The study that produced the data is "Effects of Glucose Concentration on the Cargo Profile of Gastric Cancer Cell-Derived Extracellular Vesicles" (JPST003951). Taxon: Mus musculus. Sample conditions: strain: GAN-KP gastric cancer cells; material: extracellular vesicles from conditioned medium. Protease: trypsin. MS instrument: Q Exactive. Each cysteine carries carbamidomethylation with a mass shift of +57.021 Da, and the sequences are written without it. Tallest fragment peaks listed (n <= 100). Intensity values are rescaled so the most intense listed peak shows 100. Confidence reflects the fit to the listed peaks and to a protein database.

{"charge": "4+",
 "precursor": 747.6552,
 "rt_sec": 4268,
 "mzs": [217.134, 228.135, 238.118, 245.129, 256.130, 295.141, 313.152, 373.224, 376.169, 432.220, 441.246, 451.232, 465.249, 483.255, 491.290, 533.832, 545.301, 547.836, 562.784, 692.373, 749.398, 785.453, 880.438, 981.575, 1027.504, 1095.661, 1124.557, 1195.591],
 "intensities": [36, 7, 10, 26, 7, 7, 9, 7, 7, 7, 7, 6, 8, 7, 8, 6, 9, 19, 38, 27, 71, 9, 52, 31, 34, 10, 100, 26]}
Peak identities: y3 = 432.220, y4 = 545.301, y5 = 692.373, y6 = 749.398, y7 = 880.438, y8 = 1027.504, y9 = 1124.557, y9 2+ = 562.784, y10 = 1195.591, b7 = 785.453, b9 = 981.575, b9 2+ = 491.290, b10 2+ = 547.836, int. PF-CO = 217.134, int. GVA = 228.135, int. PGT-H2O = 238.118, int. PF = 245.129, int. PGT = 256.130, int. GPGT = 313.152, int. PFK = 373.224, int. PFM = 376.169, int. PGTGVA = 483.255
Sequences that fit:
1. LPFKPTTPVIMVGPGTGVAPFMGFIQER: strong
Modified residues: none | Molecular formula: C140H219N33O35S2 | Theoretical neutral mass: 2986.5813 Da | Precursor mass error: +3.5 ppm | Intensity explained: 92% | Backbone bonds with an ion: 11 of 27 | Protein match: NADPH--cytochrome P450 reductase (Por, P37040) | Protein's organism: Mus musculus | Order taken from the database: L1-T7, P8-V9, M11-V18, Q26-R28